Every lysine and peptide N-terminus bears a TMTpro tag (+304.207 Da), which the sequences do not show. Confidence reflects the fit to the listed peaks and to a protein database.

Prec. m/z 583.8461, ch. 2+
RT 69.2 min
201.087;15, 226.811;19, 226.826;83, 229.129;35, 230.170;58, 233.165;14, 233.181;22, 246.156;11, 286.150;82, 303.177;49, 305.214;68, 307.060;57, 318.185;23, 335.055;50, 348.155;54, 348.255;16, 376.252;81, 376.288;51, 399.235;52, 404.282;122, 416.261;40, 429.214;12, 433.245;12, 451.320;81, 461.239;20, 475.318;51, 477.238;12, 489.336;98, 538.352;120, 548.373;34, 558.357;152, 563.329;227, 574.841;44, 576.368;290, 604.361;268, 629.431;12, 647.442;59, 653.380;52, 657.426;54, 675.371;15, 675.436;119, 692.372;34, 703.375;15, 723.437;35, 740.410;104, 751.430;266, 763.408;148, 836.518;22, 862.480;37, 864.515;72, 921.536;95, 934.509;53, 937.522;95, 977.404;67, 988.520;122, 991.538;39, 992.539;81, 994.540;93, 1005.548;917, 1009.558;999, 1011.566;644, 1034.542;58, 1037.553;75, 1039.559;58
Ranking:
#1 VAEFLGAR, 99%
Elemental formula: C47[13C]7H88N12[15N]2O14
Monoisotopic mass: 1165.6780 Da
Precursor error: -0.3 ppm
Bond coverage: 6 of 7
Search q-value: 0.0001
Protein match: Cysteine desulfurase (csdB, Q6MRA3)
Residues: 79-86
Organism: Bdellovibrio bacteriovorus
Precursor neutral mass: 1165.678 Da
Stretches of unproven order: A7-R8
Annotation:
mz,ion
229.129,y2-NH3+
246.156,y2+
286.150,y3-NH3+
303.177,y3+
305.214,intact tag
348.155,internal AEF
376.288,a1+
399.235,y4-NH3+
404.282,b1+
416.261,y4+
461.239,internal AEFL
475.318,b2+
563.329,y5+
574.841,p-H2O++
576.368,a3+
604.361,b3+
692.372,y6+
723.437,a4+
751.430,b4+
763.408,y7+
836.518,a5+
864.515,b5+
921.536,b6+

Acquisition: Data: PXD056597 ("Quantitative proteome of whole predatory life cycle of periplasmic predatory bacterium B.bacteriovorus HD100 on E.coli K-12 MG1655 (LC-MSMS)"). The biological material was derived from Bdellovibrio bacteriovorus HD100. Conditions of this sample: strain: HD100 and K-12 MG1655; material: cell pellet; genotype: wild type; medium: Ca/HEPES buffer. The proteins were cleaved with trypsin. The instrument used was Orbitrap Fusion Lumos.